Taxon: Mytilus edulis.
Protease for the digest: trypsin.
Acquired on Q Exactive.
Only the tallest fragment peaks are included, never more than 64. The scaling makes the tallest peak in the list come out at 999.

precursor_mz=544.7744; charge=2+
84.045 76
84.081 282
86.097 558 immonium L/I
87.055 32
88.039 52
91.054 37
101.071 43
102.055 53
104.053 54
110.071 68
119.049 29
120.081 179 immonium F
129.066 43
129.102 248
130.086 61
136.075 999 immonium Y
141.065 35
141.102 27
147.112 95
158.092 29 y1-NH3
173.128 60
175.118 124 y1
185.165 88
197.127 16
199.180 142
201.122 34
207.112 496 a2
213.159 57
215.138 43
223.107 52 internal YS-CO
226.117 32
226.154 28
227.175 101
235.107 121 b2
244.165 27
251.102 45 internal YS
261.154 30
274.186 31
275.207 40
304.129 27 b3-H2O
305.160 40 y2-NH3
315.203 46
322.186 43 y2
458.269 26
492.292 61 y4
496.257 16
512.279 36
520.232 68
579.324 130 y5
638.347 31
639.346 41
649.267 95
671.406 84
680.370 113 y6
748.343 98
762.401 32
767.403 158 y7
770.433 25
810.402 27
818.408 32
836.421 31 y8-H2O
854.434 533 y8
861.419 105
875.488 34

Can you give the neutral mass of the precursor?
Take the m/z, subtract 1.00728, multiply what remains by 2, and you get 1087.534 Da.

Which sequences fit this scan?
AYSSTSGIFR - 99%
Apparently also in the isolation window: LIIVEGC[Carbamidomethyl]QR/2 at m/z 544.30, with b2 = 227.175 | y4 = 520.232 | y5 = 649.267 | y6 = 748.343 | y7 = 861.419